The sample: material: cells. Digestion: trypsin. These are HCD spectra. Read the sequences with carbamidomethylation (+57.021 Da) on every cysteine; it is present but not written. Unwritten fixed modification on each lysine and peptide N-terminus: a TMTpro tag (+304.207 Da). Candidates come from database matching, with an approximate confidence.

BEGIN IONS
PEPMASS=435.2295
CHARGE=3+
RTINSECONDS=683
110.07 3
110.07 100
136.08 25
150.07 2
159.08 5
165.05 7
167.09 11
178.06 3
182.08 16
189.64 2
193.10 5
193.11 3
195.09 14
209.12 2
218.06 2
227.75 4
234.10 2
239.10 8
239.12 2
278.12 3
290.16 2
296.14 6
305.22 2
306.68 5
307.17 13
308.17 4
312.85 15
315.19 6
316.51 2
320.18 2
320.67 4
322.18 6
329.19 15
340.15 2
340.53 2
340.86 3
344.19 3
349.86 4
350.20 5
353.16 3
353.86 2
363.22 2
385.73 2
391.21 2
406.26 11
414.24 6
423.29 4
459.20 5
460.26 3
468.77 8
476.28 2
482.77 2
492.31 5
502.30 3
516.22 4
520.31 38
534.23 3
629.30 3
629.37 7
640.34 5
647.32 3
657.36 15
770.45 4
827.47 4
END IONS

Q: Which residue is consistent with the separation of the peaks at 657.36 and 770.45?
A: The two peaks differ by 113.09; this matches leucine or isoleucine (L/I), residue mass 113.08.

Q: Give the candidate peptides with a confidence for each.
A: TNHIGHTGY [high, 99%]

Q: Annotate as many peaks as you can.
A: immonium H (110.07), immonium Y (136.08), TG internal (159.08), GH-CO internal (167.09), y1 (182.08), GH internal (195.09), y2 (239.10), HT internal (239.12), GHT-H2O internal (278.12), GHT internal (296.14), whole tag (305.22), HIG internal (308.17), b3-H2O(2+) (320.18), b3-NH3(2+) (320.67), b3(2+) (329.19), y3 (340.15), GHTG internal (353.16), b4(2+) (385.73), b1 (406.26), b5(2+) (414.24), y4-H2O (459.20), b6(2+) (482.77), a2 (492.31), b2-H2O (502.30), y5-H2O (516.22), b2 (520.31), y5 (534.23), y6-H2O (629.30), a3 (629.37), b3-NH3 (640.34), y6 (647.32), b3 (657.36), b4 (770.45), b5 (827.47)

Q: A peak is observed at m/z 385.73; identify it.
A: m/z 385.73 is assigned as b4(2+), that is, the first 4 residues (TNHI), charge 2+.